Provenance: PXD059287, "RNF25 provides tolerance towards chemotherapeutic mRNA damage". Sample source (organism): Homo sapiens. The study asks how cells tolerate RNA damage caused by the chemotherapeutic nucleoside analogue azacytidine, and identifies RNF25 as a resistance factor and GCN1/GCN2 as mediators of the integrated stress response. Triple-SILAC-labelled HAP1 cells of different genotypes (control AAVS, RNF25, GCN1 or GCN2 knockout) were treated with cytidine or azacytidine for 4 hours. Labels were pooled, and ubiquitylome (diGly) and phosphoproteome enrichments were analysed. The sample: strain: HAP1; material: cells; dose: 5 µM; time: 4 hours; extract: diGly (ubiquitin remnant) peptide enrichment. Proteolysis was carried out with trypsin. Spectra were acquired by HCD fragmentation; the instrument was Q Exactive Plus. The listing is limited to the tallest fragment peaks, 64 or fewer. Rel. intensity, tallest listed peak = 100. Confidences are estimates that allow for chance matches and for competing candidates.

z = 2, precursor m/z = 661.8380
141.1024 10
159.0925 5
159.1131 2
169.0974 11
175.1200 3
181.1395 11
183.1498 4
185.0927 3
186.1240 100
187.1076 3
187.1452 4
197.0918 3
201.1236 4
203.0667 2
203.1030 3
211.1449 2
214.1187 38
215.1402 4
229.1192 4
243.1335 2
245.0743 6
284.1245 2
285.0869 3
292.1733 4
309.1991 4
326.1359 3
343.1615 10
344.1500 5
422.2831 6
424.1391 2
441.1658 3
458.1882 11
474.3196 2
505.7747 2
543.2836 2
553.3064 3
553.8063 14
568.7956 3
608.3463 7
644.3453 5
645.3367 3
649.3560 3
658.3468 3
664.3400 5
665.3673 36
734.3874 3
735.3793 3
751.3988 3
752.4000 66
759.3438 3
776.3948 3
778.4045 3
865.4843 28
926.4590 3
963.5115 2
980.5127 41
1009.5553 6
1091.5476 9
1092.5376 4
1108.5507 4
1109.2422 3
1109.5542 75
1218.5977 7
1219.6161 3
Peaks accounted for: y1 +R[Label:13C(6)] at 181.1395; y2 +Q at 309.1991; y3 +L at 422.2831; y5 +GE at 608.3463; y6 +G at 665.3673; y7 +S at 752.4000; y8 +L at 865.4843; y9 +D at 980.5127; y10 +E at 1109.5542; b2 +NV at 214.1187; b3 +E at 343.1615; b4 +D at 458.1882; y2-NH3 at 292.1733; y7-H2O at 734.3874; y7-NH3 at 735.3793; y10-H2O at 1091.5476; y10-NH3 at 1092.5376; b2-NH3 at 197.0918; b3-NH3 at 326.1359; b4-NH3 at 441.1658; a2 at 186.1240; LS internal at 201.1236; EL-CO internal at 215.1402; VE internal at 229.1192; EL internal at 243.1335
Peptide: NVEDLSGGELQR[Label:13C(6)]
Posterior probability: 99%
Also possible: nothing close
PTMs: a heavy SILAC label on R12 | Matched intensity: 75% | Cleavages seen: 9 of 11 | Species: Homo sapiens | Order not fixed by the main ion series: N1-V2, G8-E9